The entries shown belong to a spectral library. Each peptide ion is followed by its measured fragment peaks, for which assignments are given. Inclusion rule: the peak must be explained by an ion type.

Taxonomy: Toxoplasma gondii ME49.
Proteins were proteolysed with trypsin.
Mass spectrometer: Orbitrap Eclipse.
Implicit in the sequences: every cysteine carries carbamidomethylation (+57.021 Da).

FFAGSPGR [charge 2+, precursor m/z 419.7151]
112.09 2 Imm-R-NH3
120.08 100 Imm-F
158.09 3 y1-NH3
175.12 10 y1
191.12 12 internal FA-CO
219.11 5 internal FA
267.15 34 a2
295.14 7 b2
312.17 11 y3-NH3
329.19 6 y3
338.18 2 a3
416.22 2 y4
455.24 2 y5-H2O
473.25 21 y5
526.27 2 y6-H2O
544.28 73 y6
691.35 13 y7
Confidence: 99%